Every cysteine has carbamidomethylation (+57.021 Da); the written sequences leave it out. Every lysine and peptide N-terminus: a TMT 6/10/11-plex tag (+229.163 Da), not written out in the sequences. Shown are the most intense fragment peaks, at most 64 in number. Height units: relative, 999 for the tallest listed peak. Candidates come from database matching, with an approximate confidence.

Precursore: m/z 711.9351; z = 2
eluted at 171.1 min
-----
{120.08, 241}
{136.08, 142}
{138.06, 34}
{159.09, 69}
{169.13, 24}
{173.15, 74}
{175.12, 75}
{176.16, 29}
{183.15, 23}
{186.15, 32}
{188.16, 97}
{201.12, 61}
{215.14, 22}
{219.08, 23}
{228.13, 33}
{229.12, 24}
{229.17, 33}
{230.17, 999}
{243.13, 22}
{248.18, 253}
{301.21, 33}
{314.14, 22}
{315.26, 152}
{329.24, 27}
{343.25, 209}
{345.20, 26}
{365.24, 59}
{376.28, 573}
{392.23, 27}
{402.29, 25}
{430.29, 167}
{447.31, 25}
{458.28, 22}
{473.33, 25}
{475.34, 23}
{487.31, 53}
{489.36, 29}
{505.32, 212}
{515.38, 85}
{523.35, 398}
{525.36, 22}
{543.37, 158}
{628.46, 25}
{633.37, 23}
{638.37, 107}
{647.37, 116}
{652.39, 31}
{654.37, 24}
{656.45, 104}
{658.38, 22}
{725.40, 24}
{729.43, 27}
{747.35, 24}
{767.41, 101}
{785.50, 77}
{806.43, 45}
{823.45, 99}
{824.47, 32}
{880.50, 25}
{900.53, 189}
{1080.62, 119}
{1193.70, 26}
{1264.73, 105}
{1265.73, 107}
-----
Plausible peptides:
#1 LSLLEDFK	almost certain
PTMs: only the fixed ones
Chemical formula: C61[13C]8H113N11[15N]2O18
Monoisotopic mass: 1421.8536 Da
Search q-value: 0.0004
Source protein: Centrosomal protein of 128 kDa (CEP128, Q6ZU80)
Fragment ions:
120.08: immonium F
201.12: internal-SL
215.14: internal-LE-CO
230.17: intact tag
243.13: internal-LE
315.26: a1
343.25: b1
376.28: y1
402.29: a2
430.29: b2
515.38: a3
523.35: y2
525.36: b3-H2O
543.37: b3
628.46: a4
638.37: y3
656.45: b4
767.41: y4
785.50: b5
880.50: y5
900.53: b6
1080.62: y7

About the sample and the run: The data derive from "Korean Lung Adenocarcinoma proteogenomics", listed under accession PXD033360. Sampled organism(s): Homo sapiens. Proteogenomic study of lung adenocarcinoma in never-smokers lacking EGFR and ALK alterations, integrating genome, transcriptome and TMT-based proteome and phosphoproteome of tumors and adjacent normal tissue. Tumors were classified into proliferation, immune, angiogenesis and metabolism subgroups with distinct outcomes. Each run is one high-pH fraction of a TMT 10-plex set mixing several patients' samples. Experimental condition: material: lung tissue; clinical group: never-smoker lung adenocarcinoma without EGFR or ALK alteration; extract: tryptic peptides, high-pH reversed-phase fraction, global proteome; fraction: 18. Enzyme used for proteolysis: trypsin. How were the spectra acquired? On Q Exactive, using HCD.